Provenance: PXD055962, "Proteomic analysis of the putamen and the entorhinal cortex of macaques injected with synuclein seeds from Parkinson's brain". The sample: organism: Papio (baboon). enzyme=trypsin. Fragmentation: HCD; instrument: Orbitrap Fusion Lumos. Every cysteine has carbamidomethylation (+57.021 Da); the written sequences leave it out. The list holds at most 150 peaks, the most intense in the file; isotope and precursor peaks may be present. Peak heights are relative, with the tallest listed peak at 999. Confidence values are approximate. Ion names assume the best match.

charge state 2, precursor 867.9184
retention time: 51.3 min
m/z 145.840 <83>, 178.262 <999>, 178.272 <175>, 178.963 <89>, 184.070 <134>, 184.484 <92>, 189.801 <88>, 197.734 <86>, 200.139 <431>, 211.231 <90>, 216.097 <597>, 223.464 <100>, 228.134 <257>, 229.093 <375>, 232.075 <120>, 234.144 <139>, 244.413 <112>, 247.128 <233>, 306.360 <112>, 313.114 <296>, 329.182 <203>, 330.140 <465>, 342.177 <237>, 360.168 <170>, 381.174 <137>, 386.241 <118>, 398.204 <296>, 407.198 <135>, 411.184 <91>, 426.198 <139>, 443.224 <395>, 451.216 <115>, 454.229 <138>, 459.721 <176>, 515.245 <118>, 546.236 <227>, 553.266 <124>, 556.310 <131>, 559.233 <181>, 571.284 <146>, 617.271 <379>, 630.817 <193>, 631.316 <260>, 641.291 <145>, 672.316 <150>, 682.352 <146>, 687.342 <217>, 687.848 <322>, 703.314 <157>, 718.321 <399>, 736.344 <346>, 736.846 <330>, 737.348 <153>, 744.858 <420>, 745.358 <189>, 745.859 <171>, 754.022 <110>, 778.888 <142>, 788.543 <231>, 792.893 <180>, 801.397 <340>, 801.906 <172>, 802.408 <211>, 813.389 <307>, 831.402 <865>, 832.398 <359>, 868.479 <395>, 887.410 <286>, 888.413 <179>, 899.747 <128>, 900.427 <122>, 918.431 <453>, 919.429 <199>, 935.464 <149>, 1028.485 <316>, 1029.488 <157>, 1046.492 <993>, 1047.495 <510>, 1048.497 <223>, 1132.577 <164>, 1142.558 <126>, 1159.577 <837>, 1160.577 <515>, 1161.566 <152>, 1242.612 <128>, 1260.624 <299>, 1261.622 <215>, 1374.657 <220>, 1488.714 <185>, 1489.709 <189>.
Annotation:
247.128  y2 +ID
200.139  b2 +KA
360.168  b3 +C
546.236  b5 +AD
617.271  b6 +A
718.321  b7 +T
831.402  b8 +L
918.431  b9 +S
459.721  b9²⁺
1046.492  b10 +Q
1159.577  b11 +I
1260.624  b12 +T
630.817  b12²⁺
1374.657  b13 +N
1488.714  b14 +N
744.858  b14²⁺
801.397  b15²⁺ +I
559.233  y5-NH3
672.316  y6-NH3
887.410  y8-NH3
813.389  b8-H2O
407.198  b8-H2O²⁺
900.427  b9-H2O
1028.485  b10-H2O
515.245  b10-NH3²⁺
1142.558  b11-NH3
571.284  b11-H2O²⁺
1242.612  b12-H2O
736.344  b14-NH3²⁺
792.893  b15-NH3²⁺
216.097  int. SQ
228.134  int. NI
229.093  int. NN
232.075  int. AC
329.182  int. LSQ
330.140  int. TNN
342.177  int. NNI
443.224  int. ITNN
631.316  b12²⁺ isotope
736.846  b14-NH3²⁺ isotope
737.348  b14-NH3²⁺ 2nd isotope
745.358  b14²⁺ isotope
745.859  b14²⁺ 2nd isotope
801.906  b15²⁺ isotope
802.408  b15²⁺ 2nd isotope
832.398  b8 isotope
888.413  y8-NH3 isotope
919.429  b9 isotope
1029.488  b10-H2O isotope
1047.495  b10 isotope
1048.497  b10 2nd isotope
1160.577  b11 isotope
1261.622  b12 isotope
1489.709  b14 isotope
Proposed peptide: KACADATLSQITNNID
Posterior probability: 99%
Precursor mass error: -1.8 ppm
Matched intensity: 72%
Backbone bonds with an ion: 13 of 15
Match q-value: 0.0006
From protein: G protein subunit beta 1 (GNB1, A0A096N6G8)
Neutral mass: 1733.822 Da
Cleavage: one end was not made by the enzyme
Stretches of unproven order: K1-A2, A4-D5